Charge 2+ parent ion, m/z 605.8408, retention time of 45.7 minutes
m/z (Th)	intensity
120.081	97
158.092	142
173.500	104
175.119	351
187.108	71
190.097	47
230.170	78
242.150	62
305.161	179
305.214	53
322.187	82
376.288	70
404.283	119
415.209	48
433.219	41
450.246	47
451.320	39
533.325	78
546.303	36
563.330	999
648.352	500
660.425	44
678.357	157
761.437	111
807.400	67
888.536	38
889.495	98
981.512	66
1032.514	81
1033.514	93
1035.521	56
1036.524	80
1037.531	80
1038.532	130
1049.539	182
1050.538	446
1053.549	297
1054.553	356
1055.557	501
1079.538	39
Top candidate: (tmtpro)-VEDLQFR (very strong, 99%)
Mods: a TMTpro tag on the N-terminus | Formula: C48[13C]7H88N12[15N]2O16 | Intensity explained: 53% | Observed mass: 1209.667 Da | Stretches of unproven order: none
Assignments:
  120.081 immonium F
  158.092 y1-NH3
  175.119 y1
  242.150 int. LQ
  305.161 y2-NH3
  305.214 intact tag
  322.187 y2
  376.288 a1
  404.283 b1
  433.219 y3-NH3
  450.246 y3
  533.325 b2
  546.303 y4-NH3
  563.330 y4
  648.352 b3
  678.357 y5
  761.437 b4
  807.400 y6
  889.495 b5

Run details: This sample is of Rattus norvegicus origin. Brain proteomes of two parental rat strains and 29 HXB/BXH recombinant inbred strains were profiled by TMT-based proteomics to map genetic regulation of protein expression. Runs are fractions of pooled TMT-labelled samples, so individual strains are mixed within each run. The sample: material: whole brain. Cleavage enzyme: trypsin. MS instrument: Orbitrap Fusion | fragmentation: HCD.